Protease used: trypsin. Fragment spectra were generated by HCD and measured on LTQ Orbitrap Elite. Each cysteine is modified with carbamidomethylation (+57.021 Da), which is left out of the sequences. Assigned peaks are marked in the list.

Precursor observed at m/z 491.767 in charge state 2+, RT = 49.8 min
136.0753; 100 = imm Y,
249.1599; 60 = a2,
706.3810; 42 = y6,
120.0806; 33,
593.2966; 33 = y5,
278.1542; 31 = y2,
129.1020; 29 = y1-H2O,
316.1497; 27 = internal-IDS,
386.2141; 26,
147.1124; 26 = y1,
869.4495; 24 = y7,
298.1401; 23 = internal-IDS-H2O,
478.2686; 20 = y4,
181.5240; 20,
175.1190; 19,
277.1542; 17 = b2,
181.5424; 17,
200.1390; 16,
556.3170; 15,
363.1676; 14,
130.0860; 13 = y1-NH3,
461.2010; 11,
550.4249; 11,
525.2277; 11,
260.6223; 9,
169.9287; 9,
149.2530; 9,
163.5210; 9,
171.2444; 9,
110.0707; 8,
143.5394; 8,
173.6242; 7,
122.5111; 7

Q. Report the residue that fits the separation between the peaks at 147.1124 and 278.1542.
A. The residue matching the gap of 131.0418 is methionine (M), residue mass 131.0405.

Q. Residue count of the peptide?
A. A total of 8 residues.

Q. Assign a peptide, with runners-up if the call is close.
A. IYIDSLMK
Estimated confidence: 99%
Other contenders: none close

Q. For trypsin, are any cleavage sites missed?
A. Zero missed sites.